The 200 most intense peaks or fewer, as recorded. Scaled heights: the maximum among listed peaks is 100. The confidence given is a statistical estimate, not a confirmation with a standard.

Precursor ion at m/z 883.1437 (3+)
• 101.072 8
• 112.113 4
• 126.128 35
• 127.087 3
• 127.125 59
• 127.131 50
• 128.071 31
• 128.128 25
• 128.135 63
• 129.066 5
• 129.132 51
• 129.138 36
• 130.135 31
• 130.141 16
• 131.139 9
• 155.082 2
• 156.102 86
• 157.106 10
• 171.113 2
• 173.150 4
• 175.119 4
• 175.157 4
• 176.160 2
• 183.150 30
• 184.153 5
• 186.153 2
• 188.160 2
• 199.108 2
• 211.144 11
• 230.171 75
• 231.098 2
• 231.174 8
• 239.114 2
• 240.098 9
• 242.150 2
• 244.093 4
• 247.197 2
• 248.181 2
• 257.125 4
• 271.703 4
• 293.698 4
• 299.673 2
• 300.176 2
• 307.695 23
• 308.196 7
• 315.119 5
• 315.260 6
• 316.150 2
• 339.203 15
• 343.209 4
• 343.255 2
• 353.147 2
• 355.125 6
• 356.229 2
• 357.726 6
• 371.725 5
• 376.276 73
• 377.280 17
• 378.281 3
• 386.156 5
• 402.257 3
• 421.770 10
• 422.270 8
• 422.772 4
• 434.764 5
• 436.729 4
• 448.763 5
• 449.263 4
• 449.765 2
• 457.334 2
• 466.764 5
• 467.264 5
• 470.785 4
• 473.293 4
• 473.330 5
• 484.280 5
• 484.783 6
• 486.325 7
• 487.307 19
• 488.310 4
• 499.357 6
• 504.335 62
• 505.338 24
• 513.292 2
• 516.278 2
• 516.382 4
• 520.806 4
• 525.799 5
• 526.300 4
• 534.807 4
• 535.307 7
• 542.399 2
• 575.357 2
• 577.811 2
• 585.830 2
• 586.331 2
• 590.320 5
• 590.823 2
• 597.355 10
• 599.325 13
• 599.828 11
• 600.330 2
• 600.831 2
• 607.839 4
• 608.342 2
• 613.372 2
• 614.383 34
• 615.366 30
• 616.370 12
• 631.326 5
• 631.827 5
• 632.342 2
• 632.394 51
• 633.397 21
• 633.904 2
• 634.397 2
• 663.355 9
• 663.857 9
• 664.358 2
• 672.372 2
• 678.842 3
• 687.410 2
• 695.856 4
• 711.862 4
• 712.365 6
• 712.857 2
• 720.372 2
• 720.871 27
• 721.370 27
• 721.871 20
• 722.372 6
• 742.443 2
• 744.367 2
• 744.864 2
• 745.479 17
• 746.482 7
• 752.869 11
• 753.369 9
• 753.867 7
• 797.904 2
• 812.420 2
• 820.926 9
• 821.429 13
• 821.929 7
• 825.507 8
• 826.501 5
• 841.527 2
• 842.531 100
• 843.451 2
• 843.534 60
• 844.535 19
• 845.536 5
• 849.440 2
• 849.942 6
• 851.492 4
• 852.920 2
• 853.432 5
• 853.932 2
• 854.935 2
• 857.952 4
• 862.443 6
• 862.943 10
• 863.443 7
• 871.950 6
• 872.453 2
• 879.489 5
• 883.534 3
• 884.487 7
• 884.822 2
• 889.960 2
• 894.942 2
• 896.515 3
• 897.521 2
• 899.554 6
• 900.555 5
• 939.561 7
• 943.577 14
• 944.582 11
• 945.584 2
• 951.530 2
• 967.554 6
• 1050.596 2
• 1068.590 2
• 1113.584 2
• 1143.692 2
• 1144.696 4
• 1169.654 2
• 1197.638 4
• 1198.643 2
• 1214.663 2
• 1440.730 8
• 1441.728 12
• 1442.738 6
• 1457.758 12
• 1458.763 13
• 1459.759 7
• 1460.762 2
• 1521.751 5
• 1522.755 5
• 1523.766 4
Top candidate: [+229.1629]-IRDEM[+15.9949]VATEQER[+0.9840]TPLQQK[+229.1629] [possible] / [+229.1629]-IRDEM[+15.9949]VATEQ[+0.9840]ERTPLQQK[+229.1629] [unlikely]
The site of the modification is ambiguous.
Protein: Sarcoplasmic/endoplasmic reticulum calcium ATPase 2 (Atp2a2, O55143) | Protein positions: 235-252 | Species: Mus musculus | Observed mass: 2646.409 Da
Identified fragments, assuming the first:
842.531 → y5
230.171 → tag ion
376.276 → y1
128.135 → reporter ion
504.335 → y2
843.534 → y5 13C
127.125 → reporter ion
632.394 → y3
129.132 → reporter ion
127.131 → reporter ion
129.138 → reporter ion
126.128 → reporter ion
614.383 → b3
130.135 → reporter ion
183.150 → PL-28 internal
128.128 → reporter ion
505.338 → y2 13C
307.695 → b3^2+
633.397 → y3 13C
487.307 → y2-17
844.535 → y5 13C2
745.479 → y4
377.280 → y1 13C
130.141 → reporter ion
339.203 → PLQ internal
943.577 → y6
944.582 → y6 13C
211.144 → PL internal
421.770 → y5^2+
597.355 → b3-17
131.139 → reporter ion
422.270 → y5^2+ 13C
231.174 → tag ion 13C
101.072 → imm(Q)
825.507 → y5-17
746.482 → y4 13C
308.196 → b3^2+ 13C
486.325 → y2-18
315.260 → a1
499.357 → b2
879.489 → y13^2+
467.264 → PLQQ internal
845.536 → y5 13C3
184.153 → PL-28 internal 13C
436.729 → b5-18^2+
257.125 → QQ internal
422.772 → y5^2+ 13C2
488.310 → y2-17 13C
378.281 → y1 13C2
242.150 → LQ internal
231.098 → TE internal
171.113 → VA internal
343.255 → b1
634.397 → y3 13C2
894.942 → b13-17^2+
852.920 → b12^2+
945.584 → y6 13C2
199.108 → TP internal

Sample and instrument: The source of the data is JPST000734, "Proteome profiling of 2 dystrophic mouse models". Source species: Mus musculus. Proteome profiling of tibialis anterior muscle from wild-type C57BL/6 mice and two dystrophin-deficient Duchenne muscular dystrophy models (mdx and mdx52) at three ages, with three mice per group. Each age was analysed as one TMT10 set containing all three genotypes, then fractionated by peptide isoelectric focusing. The sample: strain: C57BL/6 background; material: tibialis anterior muscle; health: mixed: healthy and Duchenne muscular dystrophy models; time: 16 weeks of age; multiplexed genotypes: wild type, mdx, mdx52 (3 mice each); fraction: IEF fraction 51. The proteins underwent trypsin digestion. How were the spectra acquired? On Q Exactive, using HCD.